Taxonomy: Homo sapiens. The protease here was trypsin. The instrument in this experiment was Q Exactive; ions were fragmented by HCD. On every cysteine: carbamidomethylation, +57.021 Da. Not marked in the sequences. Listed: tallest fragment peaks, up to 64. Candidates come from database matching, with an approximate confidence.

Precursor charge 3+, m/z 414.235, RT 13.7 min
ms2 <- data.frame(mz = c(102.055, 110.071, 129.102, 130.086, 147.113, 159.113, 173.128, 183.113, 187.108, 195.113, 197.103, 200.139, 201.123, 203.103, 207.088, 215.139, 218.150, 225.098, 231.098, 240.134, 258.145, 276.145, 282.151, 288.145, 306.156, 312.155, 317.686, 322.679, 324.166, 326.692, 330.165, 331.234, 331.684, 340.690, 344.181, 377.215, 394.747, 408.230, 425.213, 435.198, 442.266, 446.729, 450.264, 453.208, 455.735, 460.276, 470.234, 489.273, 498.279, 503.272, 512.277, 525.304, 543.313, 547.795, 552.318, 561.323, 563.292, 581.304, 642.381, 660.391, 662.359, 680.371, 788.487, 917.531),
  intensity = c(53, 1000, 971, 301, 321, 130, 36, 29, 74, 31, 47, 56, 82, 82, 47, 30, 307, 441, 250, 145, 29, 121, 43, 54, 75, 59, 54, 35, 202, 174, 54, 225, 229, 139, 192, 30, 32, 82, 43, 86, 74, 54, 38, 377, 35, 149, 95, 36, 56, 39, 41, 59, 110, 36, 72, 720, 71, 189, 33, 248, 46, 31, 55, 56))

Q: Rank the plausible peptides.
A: HSVEKVTELAK
Conf.: 99%
Close rivals: none found

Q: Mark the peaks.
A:
147.113: y1
218.150: y2
331.234: y3
460.276: y4
561.323: y5
660.391: y6
788.487: y7
394.747: y7++
917.531: y8
552.318: y10++
225.098: b2
324.166: b3
453.208: b4
581.304: b5
680.371: b6
340.690: b6++
455.735: b8++
512.277: b9++
547.795: b10++
129.102: y1-H2O
130.086: y1-NH3
200.139: y2-H2O
201.123: y2-NH3
442.266: y4-H2O
543.313: y5-H2O
642.381: y6-H2O
450.264: y8-H2O++
207.088: b2-H2O
306.156: b3-H2O
435.198: b4-H2O
563.292: b5-H2O
282.151: b5-H2O++
662.359: b6-H2O
331.684: b6-H2O++
446.729: b8-H2O++
503.272: b9-H2O++
197.103: a2
425.213: a4
408.230: parent-H2O+++
159.113: internal-SV-CO
187.108: internal-SV
203.103: internal-TE-CO
231.098: internal-TE
240.134: internal-EK-H2O
258.145: internal-EK
312.155: internal-VTE-H2O
330.165: internal-VTE
344.181: internal-TEL
102.055: E immonium
110.071: H immonium

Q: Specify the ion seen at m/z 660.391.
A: Ion y6 is the peak at m/z 660.391: the last 6 residues (VTELAK), charge 1+.

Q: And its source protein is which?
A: Isoform 4 of Microtubule-associated protein 4 (MAP4, P27816-4), residues 169 to 179.

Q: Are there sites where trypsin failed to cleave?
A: 1, after K5.

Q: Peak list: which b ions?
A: b2, b3, b4, b5, b6, b8, b9 and b10.